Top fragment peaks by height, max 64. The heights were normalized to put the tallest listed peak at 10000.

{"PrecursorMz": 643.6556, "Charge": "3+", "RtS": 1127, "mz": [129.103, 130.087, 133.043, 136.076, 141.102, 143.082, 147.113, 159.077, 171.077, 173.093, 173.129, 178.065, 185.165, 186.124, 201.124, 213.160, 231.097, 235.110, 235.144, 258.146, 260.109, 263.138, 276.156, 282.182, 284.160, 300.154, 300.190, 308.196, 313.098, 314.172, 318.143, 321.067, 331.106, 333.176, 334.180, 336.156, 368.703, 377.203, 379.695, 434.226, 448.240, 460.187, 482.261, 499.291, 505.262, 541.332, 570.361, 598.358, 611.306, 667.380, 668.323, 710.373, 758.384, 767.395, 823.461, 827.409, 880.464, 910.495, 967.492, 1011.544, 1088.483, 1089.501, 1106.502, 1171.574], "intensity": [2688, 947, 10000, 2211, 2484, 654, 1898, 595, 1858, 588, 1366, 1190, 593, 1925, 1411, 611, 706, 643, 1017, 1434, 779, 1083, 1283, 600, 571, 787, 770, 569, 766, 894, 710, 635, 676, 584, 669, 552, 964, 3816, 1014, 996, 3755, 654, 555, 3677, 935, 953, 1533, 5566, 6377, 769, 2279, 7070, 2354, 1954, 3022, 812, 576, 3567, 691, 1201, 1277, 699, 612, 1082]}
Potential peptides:
1. [Carbamidomethyl]-KIAEVC[Carbamidomethyl]C[Carbamidomethyl]TSIVYATEK: 45%
2. [Carbamidomethyl]-KLAEVC[Carbamidomethyl]C[Carbamidomethyl]TSIVYATEK: 45%
The I/L forms fit the peaks equally well.
Peaks accounted for for the first candidate:
129.103 y1-H2O
130.087 y1-NH3
133.043 immonium C(cam)
136.076 immonium Y
141.102 b2-H2O++
147.113 y1
173.093 AT internal
173.129 SI-CO internal
185.165 IV-CO internal
186.124 b1
201.124 SI internal
213.160 IV internal
231.097 TE internal
235.110 YA internal
235.144 VY-CO internal
258.146 y2-H2O
260.109 VC[Carbamidomethyl] internal
263.138 VY internal
276.156 y2
282.182 b2-NH3
300.154 AEV internal
314.172 IAE internal
321.067 C[Carbamidomethyl]C[Carbamidomethyl] internal
334.180 VYA internal
336.156 YAT internal
377.203 y3
379.695 b6++
448.240 y4
460.187 AEVC[Carbamidomethyl] internal
482.261 b4-NH3
499.291 b4
570.361 a5
598.358 b5
611.306 y5
710.373 y6
758.384 b6
823.461 y7
827.409 b14++
910.495 y8
1011.544 y9
1088.483 b9-H2O
1106.502 b9
1171.574 y10

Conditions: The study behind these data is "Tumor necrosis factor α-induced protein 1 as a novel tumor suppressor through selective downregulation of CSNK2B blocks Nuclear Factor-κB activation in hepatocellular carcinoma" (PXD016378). The sample was obtained from Homo sapiens. Recorded for this sample: strain: MHCC97H; material: cells; genotype: overexpression of Myc-tagged TNFAIP1; treatment: anti-Myc co-immunoprecipitation; extract: anti-Myc pull-down, in-gel tryptic digest. The digestion used trypsin. Instrument: Q Exactive HF-X (fragmentation by HCD).